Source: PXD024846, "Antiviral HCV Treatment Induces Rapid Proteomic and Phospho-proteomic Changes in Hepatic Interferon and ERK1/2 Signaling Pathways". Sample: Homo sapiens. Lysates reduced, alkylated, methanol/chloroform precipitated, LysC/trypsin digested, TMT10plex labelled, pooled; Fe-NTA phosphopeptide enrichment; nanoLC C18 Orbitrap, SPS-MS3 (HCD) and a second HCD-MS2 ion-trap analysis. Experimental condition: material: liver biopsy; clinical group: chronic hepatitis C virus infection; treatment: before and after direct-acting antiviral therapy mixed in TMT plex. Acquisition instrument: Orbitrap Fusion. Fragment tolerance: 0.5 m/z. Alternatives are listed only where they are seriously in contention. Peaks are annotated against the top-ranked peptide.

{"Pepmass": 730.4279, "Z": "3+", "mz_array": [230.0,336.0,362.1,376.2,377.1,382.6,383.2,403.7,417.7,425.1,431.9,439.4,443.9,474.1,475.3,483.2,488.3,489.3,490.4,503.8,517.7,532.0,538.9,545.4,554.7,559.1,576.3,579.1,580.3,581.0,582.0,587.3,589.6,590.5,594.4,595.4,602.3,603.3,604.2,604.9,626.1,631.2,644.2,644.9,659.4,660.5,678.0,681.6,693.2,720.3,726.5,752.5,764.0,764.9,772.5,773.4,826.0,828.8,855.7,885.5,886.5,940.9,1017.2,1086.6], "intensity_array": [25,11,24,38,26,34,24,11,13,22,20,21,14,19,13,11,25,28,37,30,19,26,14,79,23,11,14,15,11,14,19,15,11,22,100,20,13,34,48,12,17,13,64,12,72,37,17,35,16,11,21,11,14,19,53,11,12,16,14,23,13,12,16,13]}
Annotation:
376.2 y1 +K[TMT6plex]
489.3 y2 +L
602.3 y3 +L
659.4 y4 +G
772.5 y5 +L
885.5 y6 +I
431.9 b6++
488.3 b7++ +L
603.3 b9++ +ET
483.2 b3-H3PO4
382.6 b6-H3PO4++
439.4 b7-H3PO4++
503.8 b8-H3PO4++
594.4 b9-H2O++
604.2 b10-H3PO4++
660.5 y4 iso1
773.4 y5 iso1
886.5 y6 iso1
Ranked matches:
1) [TMT6plex]-S[Phospho]ALSGHLETVILGLLK[TMT6plex] (0.70)
2) [TMT6plex]-SALS[Phospho]GHLETVILGLLK[TMT6plex] (0.25)